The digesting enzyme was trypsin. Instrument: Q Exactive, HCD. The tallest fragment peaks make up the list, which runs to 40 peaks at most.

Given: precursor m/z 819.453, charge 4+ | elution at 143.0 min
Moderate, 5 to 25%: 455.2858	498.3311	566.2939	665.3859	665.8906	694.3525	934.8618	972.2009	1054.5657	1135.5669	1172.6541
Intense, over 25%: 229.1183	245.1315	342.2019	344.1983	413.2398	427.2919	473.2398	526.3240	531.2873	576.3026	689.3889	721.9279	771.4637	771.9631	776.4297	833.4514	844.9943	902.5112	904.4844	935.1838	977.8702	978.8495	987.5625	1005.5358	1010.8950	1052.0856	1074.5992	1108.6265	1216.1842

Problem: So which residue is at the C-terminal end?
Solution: Arginine, i.e. R.

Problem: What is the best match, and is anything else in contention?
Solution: {"LMVEEELSKIEGLDFVIVRPAIVYGLADR": "very high, 99%"}

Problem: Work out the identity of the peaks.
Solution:
int VE: 229.1183
b2: 245.1315
b3: 344.1983
int IEGL: 413.2398
b4: 473.2398
y5: 531.2873
y12++: 665.3859
y12++ isotope: 665.8906
y6: 694.3525
y13++: 721.9279
y14++: 771.4637
y14++ isotope: 771.9631
y15++: 844.9943
y16++: 902.5112
y25+++: 934.8618
b26+++: 972.2009
y26+++: 977.8702
y18++: 987.5625
y27+++: 1010.8950
y19++: 1052.0856
y28+++: 1054.5657
y10: 1074.5992
y20++: 1108.6265
y21++: 1172.6541
y22++: 1216.1842